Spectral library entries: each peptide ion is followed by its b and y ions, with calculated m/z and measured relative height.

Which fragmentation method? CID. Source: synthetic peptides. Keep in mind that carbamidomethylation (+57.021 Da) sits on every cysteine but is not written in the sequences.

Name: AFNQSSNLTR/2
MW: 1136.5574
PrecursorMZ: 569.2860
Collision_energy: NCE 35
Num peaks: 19
175.119 6 y1
219.113 11 b2
276.167 27 y2
333.156 9 b3
389.251 14 y3
403.212 1 y7^2
460.233 93 y8^2
461.214 27 b4
503.294 16 y4
533.767 9 y9^2
548.246 20 b5
590.326 49 y5
635.278 4 b6
677.358 100 y6
749.321 4 b7
805.416 36 y7
862.405 15 b8
919.459 46 y8
963.453 8 b9

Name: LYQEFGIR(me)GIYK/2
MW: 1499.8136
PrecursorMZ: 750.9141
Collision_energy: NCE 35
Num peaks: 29
277.155 7 b2
310.176 42 y2
382.245 5 y6^2
405.213 18 b3
410.756 2 y7^2
423.260 5 y3
480.282 23 y4
484.290 6 y8^2
511.277 2 b8^2
534.256 15 b4
539.788 9 b9^2
548.811 6 y9^2
596.330 9 b10^2
612.840 68 y10^2
650.398 34 y5
677.861 5 b11^2
681.324 8 b5
694.372 64 y11^2
738.346 8 b6
763.482 11 y6
820.504 66 y7
851.430 4 b7
967.572 81 y8
1021.547 29 b8
1078.568 22 b9
1096.615 59 y9
1191.652 100 b10
1224.674 28 y10
1354.715 47 b11

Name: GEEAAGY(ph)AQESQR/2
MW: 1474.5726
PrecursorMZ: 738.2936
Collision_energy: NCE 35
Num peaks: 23
303.178 4 y2
316.114 7 b3
387.151 8 b4
390.210 30 y3
458.188 18 b5
509.703 2 y8^2
515.210 5 b6
519.252 28 y4
545.222 6 y9^2
580.740 12 y10^2
645.262 14 y11^2
647.311 22 y5
718.348 47 y6
758.239 19 b7
829.276 16 b8
957.335 19 b9
961.378 23 y7
1018.399 100 y8
1086.378 27 b10
1089.436 44 y9
1160.473 12 y10
1173.410 4 b11
1301.468 6 b12

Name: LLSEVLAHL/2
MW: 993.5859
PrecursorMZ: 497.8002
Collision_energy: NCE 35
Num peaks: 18
227.175 32 b2
269.161 5 y2
314.207 4 b3
340.198 12 y3
341.200 2 y6^2
384.716 5 y7^2
432.253 48 b8^2
441.258 2 y8^2
443.250 3 b4
453.282 15 y4
542.318 7 b5
552.350 9 y5
655.403 6 b6
681.393 5 y6
726.440 4 b7
768.425 100 y7
863.499 10 b8
881.509 2 y8

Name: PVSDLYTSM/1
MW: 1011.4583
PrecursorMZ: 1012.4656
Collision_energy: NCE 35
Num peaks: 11
284.160 2 b3
338.138 2 y3
399.187 48 b4
501.201 4 y4
512.271 37 b5
614.285 5 y5
675.335 100 b6
729.312 2 y6
776.383 55 b7
816.344 7 y7
863.415 57 b8

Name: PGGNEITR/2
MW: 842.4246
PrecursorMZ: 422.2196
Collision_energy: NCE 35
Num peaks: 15
155.081 14 b2
175.119 16 y1
212.103 8 b3
276.167 21 y2
316.672 1 y5^2
326.146 16 b4
345.182 6 y6^2
389.251 42 y3
455.188 10 b5
518.293 20 y4
568.273 6 b6
632.336 10 y5
669.320 6 b7
689.358 51 y6
746.379 100 y7

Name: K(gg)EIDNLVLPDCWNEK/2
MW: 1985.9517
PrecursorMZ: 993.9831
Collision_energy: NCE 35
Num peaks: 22
372.188 3 b2
390.198 2 y3
485.272 4 b3
576.278 2 y4
600.299 4 b4
714.342 3 b5
736.308 14 y5
808.393 1 y13^2
827.426 10 b6
851.335 2 y6
920.930 1 b14^2
926.494 38 b7
948.388 100 y7
1039.578 59 b8
1061.472 51 y8
1160.541 17 y9
1251.658 6 b10
1273.625 5 y10
1387.667 7 y11
1502.694 4 y12
1597.768 2 b12
1615.778 4 y13

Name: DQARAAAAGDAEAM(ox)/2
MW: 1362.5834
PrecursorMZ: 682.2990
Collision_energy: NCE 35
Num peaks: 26
237.090 20 y2
315.130 1 b3
366.133 3 y3
437.170 12 y4
464.218 2 b10^2
471.231 13 b4
499.736 3 b11^2
542.268 14 b5
552.197 10 y5
560.756 3 y12^2
564.257 22 b12^2
599.776 28 b13^2
609.218 68 y6
613.305 50 b6
624.786 3 y13^2
751.293 39 y8
755.379 100 b8
812.401 24 b9
822.330 5 y9
893.367 14 y10
927.428 25 b10
998.465 38 b11
1049.468 3 y11
1120.505 7 y12
1127.508 73 b12
1198.545 52 b13

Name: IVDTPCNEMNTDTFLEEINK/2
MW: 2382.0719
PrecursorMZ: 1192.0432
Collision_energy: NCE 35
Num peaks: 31
374.240 3 y3
429.234 2 b4
503.282 8 y4
632.325 10 y5
662.325 2 y11^2
686.318 1 b6
745.409 14 y6
849.388 1 y14^2
892.477 11 y7
929.403 7 b8
977.930 100 y16^2
993.525 13 y8
1028.453 28 y17^2
1060.444 10 b9
1085.967 11 y18^2
1108.552 14 y9
1135.501 5 y19^2
1174.487 16 b10
1209.600 14 y10
1275.534 4 b11
1323.643 27 y11
1390.561 5 b12
1454.683 27 y12
1491.609 4 b13
1583.726 10 y13
1638.677 7 b14
1697.769 9 y14
1751.761 6 b15
1857.799 2 y15
1880.804 8 b16
1954.852 23 y16